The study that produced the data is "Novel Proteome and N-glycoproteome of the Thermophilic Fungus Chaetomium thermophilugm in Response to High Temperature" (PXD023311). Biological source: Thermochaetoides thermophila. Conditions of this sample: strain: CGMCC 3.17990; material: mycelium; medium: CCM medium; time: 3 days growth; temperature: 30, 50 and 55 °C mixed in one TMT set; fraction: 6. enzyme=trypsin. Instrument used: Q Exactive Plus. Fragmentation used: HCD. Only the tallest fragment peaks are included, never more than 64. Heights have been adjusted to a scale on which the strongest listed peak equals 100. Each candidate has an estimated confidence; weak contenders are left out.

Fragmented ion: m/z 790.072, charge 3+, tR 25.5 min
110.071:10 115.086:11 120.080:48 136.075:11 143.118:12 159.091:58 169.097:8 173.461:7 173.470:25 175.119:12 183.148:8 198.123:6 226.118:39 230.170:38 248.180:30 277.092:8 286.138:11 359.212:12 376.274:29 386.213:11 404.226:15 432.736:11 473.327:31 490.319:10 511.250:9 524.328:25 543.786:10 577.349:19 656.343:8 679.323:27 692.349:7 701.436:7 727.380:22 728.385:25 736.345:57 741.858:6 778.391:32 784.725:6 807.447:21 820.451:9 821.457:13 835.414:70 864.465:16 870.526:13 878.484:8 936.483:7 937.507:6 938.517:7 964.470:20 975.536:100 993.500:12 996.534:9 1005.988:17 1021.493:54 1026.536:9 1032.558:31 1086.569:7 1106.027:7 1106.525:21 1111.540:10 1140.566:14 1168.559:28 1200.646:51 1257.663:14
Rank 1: [TMT6plex]-GYGGD[Carbamidomethyl]VWFPQPAPADHVLR
Certainty: 70%
Neutral mass: 2367.194 Da
Assignments: 110.071 -> imm. H, 120.080 -> imm. F, 136.075 -> imm. Y, 159.091 -> imm. W, 169.097 -> int. PA, 175.119 -> y1+, 198.123 -> int. PQ-CO, 226.118 -> int. PQ, 230.170 -> intact tag, 404.226 -> y7++, 524.328 -> y4+, 543.786 -> y10-NH3++, 736.345 -> b5+, 807.447 -> y7+, 835.414 -> b6+, 878.484 -> y8+, 975.536 -> y9+, 993.500 -> a7+, 1021.493 -> b7+, 1086.569 -> y10-NH3+, 1140.566 -> a8+, 1168.559 -> b8+, 1200.646 -> y11+